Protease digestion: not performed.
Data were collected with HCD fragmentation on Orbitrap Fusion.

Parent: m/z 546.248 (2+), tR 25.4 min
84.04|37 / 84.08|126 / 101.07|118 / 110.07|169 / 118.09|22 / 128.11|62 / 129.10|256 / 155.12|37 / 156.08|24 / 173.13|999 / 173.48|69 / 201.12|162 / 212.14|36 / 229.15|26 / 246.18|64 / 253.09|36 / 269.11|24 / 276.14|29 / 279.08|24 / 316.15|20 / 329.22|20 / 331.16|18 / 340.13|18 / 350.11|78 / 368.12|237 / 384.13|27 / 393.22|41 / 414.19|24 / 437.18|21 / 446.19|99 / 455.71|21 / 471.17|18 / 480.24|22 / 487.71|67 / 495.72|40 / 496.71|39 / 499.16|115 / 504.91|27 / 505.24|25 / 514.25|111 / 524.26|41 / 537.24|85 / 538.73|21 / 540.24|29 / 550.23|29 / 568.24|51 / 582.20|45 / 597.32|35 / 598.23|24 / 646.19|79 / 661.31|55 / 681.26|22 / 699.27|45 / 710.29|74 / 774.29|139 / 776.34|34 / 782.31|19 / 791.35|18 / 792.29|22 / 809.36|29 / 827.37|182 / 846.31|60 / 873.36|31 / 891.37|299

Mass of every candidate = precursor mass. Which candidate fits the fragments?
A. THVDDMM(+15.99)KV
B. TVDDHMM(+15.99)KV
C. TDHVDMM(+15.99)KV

B. Matched b and y fragment ions: 9 for A, 16 for B and 9 for C.

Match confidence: 0.99
Interpreted peaks:
84.08,imm K-17
110.07,imm H
118.09,y_1
173.13,a_2
201.12,b_2
229.15,y_2-17
246.18,y_2
253.09,int(DH)
269.11,int(HM)
276.14,int(M(+15.99)K)
279.08,int(MM(+15.99))
316.15,b_3
329.22,y_3-64
331.16,y_5^2
368.12,int(DDH)
384.13,int(DHM)
393.22,y_3
414.19,y_7-64^2
437.18,y_7-18^2
446.19,y_7^2
487.71,b_8^2
495.72,y_8^2
499.16,int(DDHM)
514.25,precursor-64^2
524.26,y_4
537.24,precursor-18^2
540.24,a_5
550.23,b_5-18
568.24,b_5
597.32,y_5-64
661.31,y_5
681.26,b_6-18
699.27,b_6
776.34,y_6
827.37,y_7-64
846.31,b_7
873.36,y_7-18
891.37,y_7